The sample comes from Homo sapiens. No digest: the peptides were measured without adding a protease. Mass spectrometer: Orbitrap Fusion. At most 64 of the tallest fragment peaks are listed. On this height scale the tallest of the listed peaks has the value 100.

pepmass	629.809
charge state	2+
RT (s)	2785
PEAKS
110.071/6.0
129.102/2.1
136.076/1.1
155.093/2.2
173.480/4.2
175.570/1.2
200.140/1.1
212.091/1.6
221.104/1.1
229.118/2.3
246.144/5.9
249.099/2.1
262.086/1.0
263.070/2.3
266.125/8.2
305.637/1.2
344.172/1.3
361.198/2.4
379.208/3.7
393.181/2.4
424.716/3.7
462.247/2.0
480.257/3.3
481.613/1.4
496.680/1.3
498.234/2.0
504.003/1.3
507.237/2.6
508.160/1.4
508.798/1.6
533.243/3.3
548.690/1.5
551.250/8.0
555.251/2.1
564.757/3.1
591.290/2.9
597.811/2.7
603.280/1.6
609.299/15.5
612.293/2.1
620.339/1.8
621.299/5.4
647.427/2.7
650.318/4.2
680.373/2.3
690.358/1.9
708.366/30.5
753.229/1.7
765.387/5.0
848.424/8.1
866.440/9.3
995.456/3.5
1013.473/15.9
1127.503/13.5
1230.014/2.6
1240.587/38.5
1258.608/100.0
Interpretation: HQITEVGTM(ox)NL (70%); alternatively HQLTEVGTM(ox)NI (25%)
Leucine and isoleucine cannot be told apart here.
Peak labels (first sequence):
imm. H: 110.071
y(2)-NH3: 229.118
y(2): 246.144
b(2)-NH3: 249.099
internal M(ox)N: 262.086
b(2): 266.125
b(3)-H2O: 361.198
b(3): 379.208
y(3): 393.181
b(8)-H2O++: 424.716
b(4)-H2O: 462.247
b(4): 480.257
b(9)-H2O++: 498.234
b(9)++: 507.237
y(5)-H2O: 533.243
y(5): 551.250
b(10)-H2O++: 555.251
b(5)-H2O: 591.290
precursor-CH4SO++: 597.811
b(5): 609.299
precursor-NH3++: 621.299
y(6): 650.318
a(6): 680.373
b(6)-H2O: 690.358
b(6): 708.366
b(7): 765.387
b(8)-H2O: 848.424
b(8): 866.440
b(9)-H2O: 995.456
b(9): 1013.473
precursor: 1258.608